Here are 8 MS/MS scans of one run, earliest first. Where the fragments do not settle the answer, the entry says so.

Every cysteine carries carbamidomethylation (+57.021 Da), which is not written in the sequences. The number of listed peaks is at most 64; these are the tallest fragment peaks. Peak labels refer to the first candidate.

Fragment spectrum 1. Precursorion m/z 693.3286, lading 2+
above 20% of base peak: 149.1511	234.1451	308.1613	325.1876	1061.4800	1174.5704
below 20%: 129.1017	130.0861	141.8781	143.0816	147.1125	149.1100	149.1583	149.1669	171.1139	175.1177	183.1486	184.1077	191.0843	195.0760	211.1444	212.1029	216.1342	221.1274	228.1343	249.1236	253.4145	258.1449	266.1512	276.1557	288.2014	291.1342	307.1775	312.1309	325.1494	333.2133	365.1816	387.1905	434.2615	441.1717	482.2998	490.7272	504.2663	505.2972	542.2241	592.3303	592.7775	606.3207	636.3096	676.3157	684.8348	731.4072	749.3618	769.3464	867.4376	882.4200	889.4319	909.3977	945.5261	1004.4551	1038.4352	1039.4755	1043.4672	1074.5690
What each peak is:
y1 +K	147.1125
y2 +S	234.1451
y3 +V	333.2133
y4 +T	434.2615
y5 +A	505.2972
y6 +S	592.3303
y9 +D[Dehydrated]EA	889.4319
y10 +D	1004.4551
y11 +G	1061.4800
y12 +L	1174.5704
y13^2+ +P	636.3096
b2 +NP	212.1029
b3 +L	325.1876
y1-18	129.1017
y1-17	130.0861
y2-18	216.1342
y11-18	1043.4672
b2-17	195.0760
b3-18	307.1775
b3-17	308.1613
b4-17	365.1816
a2	184.1077
internal LG	171.1139
internal PL-28	183.1486
internal PL	211.1444
Top candidate: NPLGDD[Dehydrated]EASATVSK (more likely than not, 70%); alternatively NPLGD[Dehydrated]DEASATVSK (less likely, 10%); alternatively NPLGDDE[Dehydrated]ASATVSK (less likely, 5%); alternatively something else (less likely, 15%)

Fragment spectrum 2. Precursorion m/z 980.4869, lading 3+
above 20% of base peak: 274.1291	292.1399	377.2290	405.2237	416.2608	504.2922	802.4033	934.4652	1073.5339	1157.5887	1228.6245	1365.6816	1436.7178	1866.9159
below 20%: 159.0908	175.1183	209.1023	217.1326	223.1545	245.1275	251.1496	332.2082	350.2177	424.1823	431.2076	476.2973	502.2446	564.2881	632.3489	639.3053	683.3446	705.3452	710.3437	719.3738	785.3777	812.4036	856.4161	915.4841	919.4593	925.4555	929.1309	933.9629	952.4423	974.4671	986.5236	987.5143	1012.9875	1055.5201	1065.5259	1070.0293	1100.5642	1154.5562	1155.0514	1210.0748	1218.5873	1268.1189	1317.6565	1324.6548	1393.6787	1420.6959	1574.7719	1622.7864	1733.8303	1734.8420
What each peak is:
y1 +R	175.1183
y3 +QI	416.2608
y6 +SSD	705.3452
y7 +P	802.4033
y8 +I	915.4841
y9 +A	986.5236
y10 +N	1100.5642
y11 +G	1157.5887
y12 +A	1228.6245
y13 +H	1365.6816
y13^2+	683.3446
y14 +A	1436.7178
y15 +W	1622.7864
y17 +PF	1866.9159
y17^2+	933.9629
y22^2+	1154.5562
y23^2+ +Q	1218.5873
y24^2+ +V	1268.1189
y25^2+ +L	1324.6548
y26^3+ +H	929.1309
b3 +GPH	292.1399
b4 +L	405.2237
b5 +V	504.2922
b6 +Q	632.3489
b10	974.4671
b11 +V	1073.5339
b13 +PF	1317.6565
b15 +WA	1574.7719
b16^2+ +H	856.4161
b20^2+	1012.9875
y7-17	785.3777
y14-17^2+	710.3437
y17-17^2+	925.4555
y23-17^2+	1210.0748
b3-18	274.1291
b11-18	1055.5201
a4	377.2290
a5	476.2973
internal AH	209.1023
internal PF-28	217.1326
internal HL-28	223.1545
internal PF	245.1275
internal HL	251.1496
internal HLV	350.2177
internal PFW	431.2076
internal PFWA	502.2446
internal PFWAH	639.3053
imm. W	159.0908
y17^2+ isotope	934.4652
y22^2+ isotope	1155.0514
Top candidate: GPHLVQSD[Dehydrated]GTVPFWAHAGNAIPSSDQIR (about even, 60%); alternatively GPHLVQSDGT[Dehydrated]VPFWAHAGNAIPSSDQIR (less likely, 25%); alternatively something else (less likely, 15%)

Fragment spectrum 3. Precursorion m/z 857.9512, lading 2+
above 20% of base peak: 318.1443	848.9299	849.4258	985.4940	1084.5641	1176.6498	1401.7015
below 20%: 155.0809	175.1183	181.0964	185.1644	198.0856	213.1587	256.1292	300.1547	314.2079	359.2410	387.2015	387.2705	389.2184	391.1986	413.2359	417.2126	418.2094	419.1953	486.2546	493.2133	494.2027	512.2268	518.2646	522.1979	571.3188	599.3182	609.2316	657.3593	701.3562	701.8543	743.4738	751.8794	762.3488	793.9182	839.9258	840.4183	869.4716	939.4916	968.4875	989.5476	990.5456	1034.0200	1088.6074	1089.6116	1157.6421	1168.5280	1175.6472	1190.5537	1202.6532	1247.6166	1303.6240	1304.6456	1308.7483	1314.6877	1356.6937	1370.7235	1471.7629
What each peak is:
y1 +R	175.1183
y3 +VL	387.2705
y8	985.4940
y9 +V	1084.5641
y10 +Y	1247.6166
y11 +G	1304.6456
y12 +P	1401.7015
y12^2+	701.3562
y13^2+ +T	751.8794
b2 +LV	213.1587
b3 +T	314.2079
a2	185.1644
parent-17^2+	849.4258
internal PG	155.0809
internal TPG	256.1292
internal PGY	318.1443
internal PGYV	417.2126
internal TPGY	419.1953
y12^2+ isotope	701.8543
Top candidate: LVTPGYVPT[Formyl]EQDVLR (highly likely, 85%); alternatively something else (less likely, 15%)
Error: -3.4 ppm

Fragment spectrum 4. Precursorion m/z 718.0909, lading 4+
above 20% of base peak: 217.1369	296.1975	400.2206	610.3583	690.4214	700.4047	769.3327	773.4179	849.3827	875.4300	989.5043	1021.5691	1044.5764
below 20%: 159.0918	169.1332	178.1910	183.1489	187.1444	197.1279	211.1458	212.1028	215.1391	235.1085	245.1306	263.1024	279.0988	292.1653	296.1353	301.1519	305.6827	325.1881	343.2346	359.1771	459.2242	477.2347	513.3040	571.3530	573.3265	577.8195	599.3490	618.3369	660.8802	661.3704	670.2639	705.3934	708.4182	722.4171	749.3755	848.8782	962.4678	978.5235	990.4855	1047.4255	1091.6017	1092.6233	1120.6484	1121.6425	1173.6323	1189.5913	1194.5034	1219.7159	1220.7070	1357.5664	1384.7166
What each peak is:
y3 +D[Dehydrated]GK	301.1519
y4 +V	400.2206
y5 +I	513.3040
y6 +P	610.3583
y6^2+	305.6827
y7 +Y	773.4179
y9 +SE	989.5043
y13	1384.7166
b3 +GTH	296.1353
b6 +MEN	670.2639
b7 +V	769.3327
b9 +YD	1047.4255
b10 +F	1194.5034
b11 +Y	1357.5664
b14^2+ +KPN	848.8782
internal PNL	325.1881
Top candidate: GTHMENVYDFYKPNLASEYPIVD[Dehydrated]GK (highly likely, 85%); alternatively something else (less likely, 15%)
Error: -2.9 ppm

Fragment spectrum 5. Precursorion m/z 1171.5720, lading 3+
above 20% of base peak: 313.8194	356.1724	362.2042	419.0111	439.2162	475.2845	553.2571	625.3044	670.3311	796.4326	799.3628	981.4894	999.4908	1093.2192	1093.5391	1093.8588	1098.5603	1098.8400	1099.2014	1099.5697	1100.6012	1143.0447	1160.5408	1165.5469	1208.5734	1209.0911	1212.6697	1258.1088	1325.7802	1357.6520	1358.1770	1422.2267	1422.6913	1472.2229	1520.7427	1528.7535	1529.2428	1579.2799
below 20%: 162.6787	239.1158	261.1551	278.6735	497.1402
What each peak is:
y2 +NK	261.1551
y3 +T	362.2042
y4 +L	475.2845
y7 +PSH	796.4326
y11	1325.7802
y27^2+	1528.7535
y28^2+ +T	1579.2799
b3 +FAH	356.1724
b6 +TNV	670.3311
b9 +ESL	999.4908
b10 +V	1098.5603
b5-18	553.2571
b9-18	981.4894
y27^2+ isotope	1529.2428
Top candidate: FAHTNVESLVNEYDDN[Ammonia-loss]GEGIILFRPSHLTNK (less likely, 20%); alternatively FAHTNVESLVN[Ammonia-loss]EYDDNGEGIILFRPSHLTNK (less likely, 20%); alternatively something else (about even, 60%)

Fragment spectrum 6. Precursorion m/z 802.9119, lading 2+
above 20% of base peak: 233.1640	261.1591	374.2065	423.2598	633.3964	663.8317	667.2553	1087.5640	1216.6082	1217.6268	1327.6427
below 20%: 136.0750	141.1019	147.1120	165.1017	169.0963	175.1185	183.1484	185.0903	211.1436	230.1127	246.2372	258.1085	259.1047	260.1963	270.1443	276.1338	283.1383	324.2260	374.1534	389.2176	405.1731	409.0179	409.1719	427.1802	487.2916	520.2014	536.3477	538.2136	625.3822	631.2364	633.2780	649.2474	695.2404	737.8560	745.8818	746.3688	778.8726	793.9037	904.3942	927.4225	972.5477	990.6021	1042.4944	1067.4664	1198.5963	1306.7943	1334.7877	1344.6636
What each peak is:
y1 +K	147.1120
y2 +L	260.1963
y3 +Y	423.2598
y4 +L	536.3477
y5 +P	633.3964
y9	1087.5640
y10 +E	1216.6082
y11 +Q	1344.6636
y12^2+ +F	746.3688
b2 +LF	261.1591
b3 +Q	389.2176
y10-18	1198.5963
y11-18^2+	663.8317
y12-17^2+	737.8560
a2	233.1640
parent-18^2+	793.9037
internal IP-28	183.1484
internal IP	211.1436
internal QE-28	230.1127
internal QE	258.1085
internal FQ	276.1338
internal IPL	324.2260
internal PLY	374.2065
internal FQE	405.1731
internal IPLY	487.2916
internal FQED	520.2014
imm. Y	136.0750
Top candidate: LFQEDD[Dehydrated]EIPLYLK (more likely than not, 75%); alternatively LFQEDDE[Dehydrated]IPLYLK (less likely, 5%); alternatively something else (less likely, 20%)

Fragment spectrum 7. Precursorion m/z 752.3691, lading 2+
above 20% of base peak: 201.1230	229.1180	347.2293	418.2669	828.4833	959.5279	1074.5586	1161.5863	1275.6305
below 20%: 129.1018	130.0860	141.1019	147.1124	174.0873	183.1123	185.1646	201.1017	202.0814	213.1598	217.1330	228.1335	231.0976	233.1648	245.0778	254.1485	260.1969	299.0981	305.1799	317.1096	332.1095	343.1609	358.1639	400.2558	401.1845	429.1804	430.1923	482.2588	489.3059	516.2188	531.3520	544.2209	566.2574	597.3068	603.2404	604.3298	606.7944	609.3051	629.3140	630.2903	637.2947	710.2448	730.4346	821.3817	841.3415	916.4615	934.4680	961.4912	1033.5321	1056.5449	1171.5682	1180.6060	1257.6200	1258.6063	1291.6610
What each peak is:
y1 +K	147.1124
y2 +L	260.1969
y3 +S	347.2293
y4 +A	418.2669
y5 +L	531.3520
y8 +D[Dehydrated]SI	828.4833
y9 +M	959.5279
y10 +D	1074.5586
y11 +S	1161.5863
y12 +N	1275.6305
b2 +DL	229.1180
b3 +N	343.1609
b4 +S	430.1923
y1-18	129.1018
y1-17	130.0860
y4-18	400.2558
y10-18	1056.5449
y12-18	1257.6200
y12-17	1258.6063
y12-18^2+	629.3140
a2	201.1230
internal NS-28	174.0873
internal NS	202.0814
internal LN	228.1335
internal NSD-18	299.0981
internal NSD	317.1096
internal MD[Dehydrated]SI	429.1804
Top candidate: DLNSDMD[Dehydrated]SILASLK (more likely than not, 70%); alternatively DLNSDMDS[Dehydrated]ILASLK (less likely, 20%)

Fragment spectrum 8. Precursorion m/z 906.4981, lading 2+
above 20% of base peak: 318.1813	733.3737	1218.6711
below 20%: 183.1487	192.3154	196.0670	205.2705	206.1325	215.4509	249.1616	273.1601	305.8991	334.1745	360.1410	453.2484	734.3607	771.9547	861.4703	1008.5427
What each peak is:
y7	733.3737
y8 +K	861.4703
y9 +F	1008.5427
y11 +PL	1218.6711
b3 +FGL	318.1813
internal GLY	334.1745
Top candidate: FGLYLPLFKPS[Formyl]VSTSK (less likely, 10%); alternatively FGLYLPLFKPSVSTS[Formyl]K (less likely, 10%); alternatively FGLYLPLFKPSVS[Formyl]TSK (less likely, 10%); alternatively something else (more likely than not, 70%)

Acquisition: Sample species: Homo sapiens. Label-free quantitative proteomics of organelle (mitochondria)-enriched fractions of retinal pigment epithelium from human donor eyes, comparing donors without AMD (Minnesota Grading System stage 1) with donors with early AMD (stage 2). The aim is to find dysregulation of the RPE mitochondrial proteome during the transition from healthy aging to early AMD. The sample: material: retinal pigment epithelium, organelle-enriched fraction; clinical group: early AMD (Minnesota Grading System stage 2). Protease: trypsin. The instrument in this experiment was Orbitrap Fusion Lumos.